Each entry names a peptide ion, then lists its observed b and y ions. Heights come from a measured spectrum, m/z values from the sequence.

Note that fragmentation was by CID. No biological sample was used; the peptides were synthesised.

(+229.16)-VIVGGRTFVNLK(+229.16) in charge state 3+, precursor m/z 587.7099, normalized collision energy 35
1. 188.642:0.03 (y1++)
2. 302.205:0.06 (y3++)
3. 329.239:0.37 (b1)
4. 376.276:0.43 (y1)
5. 406.271:0.24 (b6++)
6. 442.323:0.27 (b2)
7. 456.795:0.07 (b7++)
8. 489.360:0.24 (y2)
9. 530.329:0.04 (b8++)
10. 541.391:0.16 (b3)
11. 553.848:0.01 (y7++)
12. 579.863:0.07 (b9++)
13. 598.413:0.04 (b4)
14. 603.403:0.42 (y3)
15. 610.869:0.30 (y9++)
16. 636.885:0.18 (b10++)
17. 655.434:0.06 (b5)
18. 660.404:0.48 (y10++)
19. 693.427:0.09 (b11++)
20. 702.471:0.39 (y4)
21. 716.945:1.00 (y11++)
22. 849.540:0.15 (y5)
23. 950.587:0.16 (y6)
24. 1163.710:0.01 (y8)

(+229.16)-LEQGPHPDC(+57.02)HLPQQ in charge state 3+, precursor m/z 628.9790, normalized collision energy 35
1. 372.188:0.22 (y3)
2. 446.248:0.04 (b6++)
3. 472.297:0.03 (b2)
4. 485.272:0.03 (y4)
5. 497.724:0.01 (y8++)
6. 552.288:0.06 (b8++)
7. 566.254:0.01 (y9++)
8. 600.355:0.02 (b3)
9. 614.780:0.01 (y10++)
10. 657.377:0.02 (b4)
11. 700.833:0.41 (b10++)
12. 757.375:1.00 (b11++)
13. 782.361:0.01 (y6)
14. 805.901:0.03 (b12++)
15. 869.930:0.08 (b13++)
16. 891.489:0.04 (b6)
17. 994.441:0.02 (y8)
18. 1103.568:0.02 (b8)

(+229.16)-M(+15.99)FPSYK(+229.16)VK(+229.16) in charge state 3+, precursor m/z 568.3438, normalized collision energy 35
1. 188.642:0.02 (y1++)
2. 376.276:0.39 (y1)
3. 377.206:0.25 (b1)
4. 416.805:0.23 (y3++)
5. 475.344:0.24 (y2)
6. 498.336:0.26 (y4++)
7. 524.274:0.18 (b2)
8. 541.852:0.22 (y5++)
9. 590.379:0.87 (y6++)
10. 614.844:0.31 (b6++)
11. 621.327:0.01 (b3)
12. 663.913:0.87 (y7++)
13. 664.378:1.00 (b7++)
14. 708.359:0.04 (b4)
15. 832.602:0.03 (y3)
16. 871.422:0.02 (b5)
17. 995.665:0.01 (y4)
18. 1082.697:0.01 (y5)
19. 1179.750:0.02 (y6)
20. 1326.819:0.02 (y7)
21. 1327.748:0.02 (b7)

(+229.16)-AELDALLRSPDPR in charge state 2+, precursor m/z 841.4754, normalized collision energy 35
1. 272.172:0.29 (y2)
2. 658.361:0.06 (b4)
3. 705.893:0.02 (b11++)
4. 1024.590:0.04 (y9)
5. 1410.779:1.00 (b11)

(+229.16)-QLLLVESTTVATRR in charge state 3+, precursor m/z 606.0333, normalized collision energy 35
1. 175.119:0.09 (y1)
2. 252.156:0.01 (y4++)
3. 301.690:0.03 (y5++)
4. 331.220:0.04 (y2)
5. 352.214:0.05 (y6++)
6. 358.229:0.17 (b1)
7. 402.738:0.05 (y7++)
8. 432.268:0.06 (y3)
9. 446.254:0.74 (y8++)
10. 471.313:0.25 (b2)
11. 503.305:0.16 (y4)
12. 510.775:0.09 (y9++)
13. 560.309:0.12 (y10++)
14. 584.397:1.00 (b3)
15. 616.852:0.06 (y11++)
16. 673.394:0.18 (y12++)
17. 697.481:0.97 (b4)
18. 703.421:0.10 (y6)
19. 729.936:0.34 (y13++)
20. 796.549:0.45 (b5)
21. 804.469:0.06 (y7)
22. 821.490:0.88 (b13++)
23. 891.501:0.06 (y8)
24. 925.592:0.34 (b6)
25. 1012.624:0.06 (b7)
26. 1020.543:0.03 (y9)
27. 1485.873:0.01 (b12)